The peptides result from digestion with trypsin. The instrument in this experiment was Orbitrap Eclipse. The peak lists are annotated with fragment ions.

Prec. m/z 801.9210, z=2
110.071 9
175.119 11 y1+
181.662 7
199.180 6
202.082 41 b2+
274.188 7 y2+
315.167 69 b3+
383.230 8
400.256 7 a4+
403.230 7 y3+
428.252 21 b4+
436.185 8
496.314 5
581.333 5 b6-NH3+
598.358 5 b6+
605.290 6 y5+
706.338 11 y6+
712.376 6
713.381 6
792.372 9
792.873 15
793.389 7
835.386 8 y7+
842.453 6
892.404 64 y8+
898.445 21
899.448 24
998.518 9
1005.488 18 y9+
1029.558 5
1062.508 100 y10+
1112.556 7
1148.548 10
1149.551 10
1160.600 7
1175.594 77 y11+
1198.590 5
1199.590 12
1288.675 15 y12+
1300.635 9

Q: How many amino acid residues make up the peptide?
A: Peptide length = 15 residues.

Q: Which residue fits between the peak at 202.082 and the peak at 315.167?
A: Measured gap 113.085 versus residue mass 113.084: a match to leucine or isoleucine (L/I).

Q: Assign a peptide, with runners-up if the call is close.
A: {"SNLILGLGETSDEVR": "99%"}

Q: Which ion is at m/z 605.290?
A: m/z 605.290 is due to y5+, that is, the last 5 residues (SDEVR), charge 1+.

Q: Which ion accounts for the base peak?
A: m/z 1062.508 is labelled y10+, which refers to the last 10 residues (GLGETSDEVR), charge 1+.

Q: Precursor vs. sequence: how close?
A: By calculation the m/z is 801.9203, which means an error of +0.9 ppm.

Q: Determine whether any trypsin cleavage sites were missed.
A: Zero missed sites.